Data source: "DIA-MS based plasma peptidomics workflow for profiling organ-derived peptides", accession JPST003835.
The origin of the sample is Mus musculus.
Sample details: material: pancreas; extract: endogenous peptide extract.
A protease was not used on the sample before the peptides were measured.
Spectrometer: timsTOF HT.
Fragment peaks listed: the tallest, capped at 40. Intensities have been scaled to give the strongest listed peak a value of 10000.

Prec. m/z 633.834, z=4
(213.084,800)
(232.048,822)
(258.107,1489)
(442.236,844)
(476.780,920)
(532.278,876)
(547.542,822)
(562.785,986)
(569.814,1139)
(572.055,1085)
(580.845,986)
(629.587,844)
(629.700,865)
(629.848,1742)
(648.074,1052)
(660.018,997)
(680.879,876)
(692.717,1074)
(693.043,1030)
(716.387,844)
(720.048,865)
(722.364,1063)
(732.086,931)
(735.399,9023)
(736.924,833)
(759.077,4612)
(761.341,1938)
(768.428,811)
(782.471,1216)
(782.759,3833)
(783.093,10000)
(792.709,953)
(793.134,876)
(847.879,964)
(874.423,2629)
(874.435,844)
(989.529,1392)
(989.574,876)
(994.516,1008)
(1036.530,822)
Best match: GEAAGAVQELARALAHLLEAERQE (strong, 90%)
Elemental formula: C107H178N34O37 | Calculated monoisotopic mass: 2531.3092 Da | Backbone bonds with an ion: 9 of 23 | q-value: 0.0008 | Protein's organism: Mus musculus
Assignments: y22+++ isotope = 783.093 | y20+++ = 735.399 | y21+++ = 759.077 | y22+++ = 782.759 | y7 = 874.423 | y6 = 761.341 | b3 = 258.107 | y18+++ = 692.717 | y9++ = 562.785 | precursor-NH3++++ = 629.587 | y19+++ = 716.387 | y13++ = 768.428